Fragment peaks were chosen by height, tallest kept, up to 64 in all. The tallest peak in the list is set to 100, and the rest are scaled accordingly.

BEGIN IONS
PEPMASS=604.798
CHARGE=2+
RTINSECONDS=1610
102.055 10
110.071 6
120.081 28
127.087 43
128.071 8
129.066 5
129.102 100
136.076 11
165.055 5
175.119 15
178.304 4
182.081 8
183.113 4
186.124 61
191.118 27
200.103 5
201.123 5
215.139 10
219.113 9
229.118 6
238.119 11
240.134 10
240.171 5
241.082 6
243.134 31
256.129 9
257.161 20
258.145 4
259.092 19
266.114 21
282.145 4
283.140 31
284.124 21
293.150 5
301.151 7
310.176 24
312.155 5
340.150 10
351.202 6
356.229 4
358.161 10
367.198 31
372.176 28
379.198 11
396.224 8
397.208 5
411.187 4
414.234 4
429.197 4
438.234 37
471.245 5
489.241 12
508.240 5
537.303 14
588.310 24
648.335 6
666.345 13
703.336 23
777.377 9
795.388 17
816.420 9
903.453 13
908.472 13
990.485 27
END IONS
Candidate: AFSSLDVAQDR
Reliability: 99%
Other possibilities: none found
Chemical formula: C51H81N15O19; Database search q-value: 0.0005; Protein match: SMB domain-containing protein (O3P69_007356, A0AAW0V3Y8); Organism: Scylla paramamosain; Precursor neutral mass: 1207.581 Da; Order not shown by the fragments: A1-F2, A8-D10
Explained peaks:
- immonium F, 120.081
- y1, 175.119
- a2, 191.118
- b2, 219.113
- y4, 489.241
- y5, 588.310
- y6, 703.336
- y7, 816.420
- y8, 903.453
- y9, 990.485

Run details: The sample derives from Scylla paramamosain. Cleaved with trypsin. MS2 spectra: HCD, acquired on Orbitrap Fusion Lumos.